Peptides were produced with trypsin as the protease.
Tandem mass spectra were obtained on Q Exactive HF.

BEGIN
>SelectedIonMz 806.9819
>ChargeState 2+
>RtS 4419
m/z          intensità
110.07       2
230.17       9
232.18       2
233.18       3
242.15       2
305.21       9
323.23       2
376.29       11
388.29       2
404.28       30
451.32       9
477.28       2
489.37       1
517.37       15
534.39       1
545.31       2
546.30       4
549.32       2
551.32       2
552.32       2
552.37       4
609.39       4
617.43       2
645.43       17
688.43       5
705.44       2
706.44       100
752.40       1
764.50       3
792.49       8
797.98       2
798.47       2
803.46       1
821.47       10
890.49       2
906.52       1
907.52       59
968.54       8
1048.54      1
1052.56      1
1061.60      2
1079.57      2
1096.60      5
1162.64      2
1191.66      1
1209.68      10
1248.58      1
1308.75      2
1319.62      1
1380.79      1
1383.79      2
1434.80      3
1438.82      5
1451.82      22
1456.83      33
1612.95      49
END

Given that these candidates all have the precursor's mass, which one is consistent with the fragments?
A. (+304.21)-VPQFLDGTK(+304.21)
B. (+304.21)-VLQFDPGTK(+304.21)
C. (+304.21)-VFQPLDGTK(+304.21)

B.

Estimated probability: 99%
Peak annotations: [(242.15, "internal LQ"), (305.21, "tag ion"), (376.29, "a1"), (404.28, "b1"), (451.32, "y1"), (489.37, "a2"), (517.37, "b2"), (552.37, "y2"), (609.39, "y3"), (617.43, "a3"), (645.43, "b3"), (688.43, "y4-H2O"), (706.44, "y4"), (764.50, "a4"), (792.49, "b4"), (797.98, "precursor-H2O^2"), (798.47, "precursor-NH3^2"), (803.46, "y5-H2O"), (821.47, "y5"), (890.49, "b5-NH3"), (907.52, "b5"), (968.54, "y6"), (1061.60, "b7"), (1079.57, "y7-NH3"), (1096.60, "y7"), (1162.64, "b8"), (1191.66, "y8-H2O"), (1209.68, "y8"), (1612.95, "precursor")]